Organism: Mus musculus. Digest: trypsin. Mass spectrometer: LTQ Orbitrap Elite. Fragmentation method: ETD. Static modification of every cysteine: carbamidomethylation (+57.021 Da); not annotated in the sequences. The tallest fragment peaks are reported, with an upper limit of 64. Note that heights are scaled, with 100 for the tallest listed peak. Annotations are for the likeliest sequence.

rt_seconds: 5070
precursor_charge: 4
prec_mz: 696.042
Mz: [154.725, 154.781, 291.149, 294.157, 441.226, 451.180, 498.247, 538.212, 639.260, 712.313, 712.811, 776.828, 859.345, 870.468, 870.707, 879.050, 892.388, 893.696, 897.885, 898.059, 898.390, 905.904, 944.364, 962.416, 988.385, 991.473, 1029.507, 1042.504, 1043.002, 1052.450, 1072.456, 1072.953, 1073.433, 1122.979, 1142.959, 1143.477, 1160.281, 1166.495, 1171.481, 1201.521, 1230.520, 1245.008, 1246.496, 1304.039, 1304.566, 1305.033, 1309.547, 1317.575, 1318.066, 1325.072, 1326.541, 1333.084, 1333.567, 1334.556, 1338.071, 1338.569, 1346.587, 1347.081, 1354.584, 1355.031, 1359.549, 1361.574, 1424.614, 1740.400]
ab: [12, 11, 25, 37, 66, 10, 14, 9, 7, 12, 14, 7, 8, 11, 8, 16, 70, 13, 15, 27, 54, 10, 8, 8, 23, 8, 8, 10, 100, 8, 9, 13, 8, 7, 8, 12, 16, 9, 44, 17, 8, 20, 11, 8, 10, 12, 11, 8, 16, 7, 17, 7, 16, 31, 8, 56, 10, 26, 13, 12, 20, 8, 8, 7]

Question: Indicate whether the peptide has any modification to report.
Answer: No, there is none to report.

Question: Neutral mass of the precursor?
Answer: Mass (neutral) 2780.139 Da, computed as (m/z − 1.00728) × 4.

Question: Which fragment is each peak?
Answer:
441.226: z3+
1171.481: c20++
294.157: z2+
291.149: c2+
988.385: c8+
1245.008: c21++
1359.549: c11+
1326.541: c22++
897.885: z15++
712.811: z12++ isotope
498.247: z4+
1072.953: z18++ isotope
712.313: z12++
451.180: c3+
1166.495: z20++
538.212: c4+
1072.456: z18++
1142.959: c19++
859.345: c7+
1230.520: c10+
962.416: z16++
1424.614: z12+H+
776.828: z13++
1122.979: z19++
639.260: c5+

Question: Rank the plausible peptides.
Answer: CICSTGYEEIEGSCHACRPGFYK
Assignment confidence: 99%
Next best: none

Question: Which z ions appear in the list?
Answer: z2, z3, z4, z12, z13, z15, z16, z18, z19 and z20.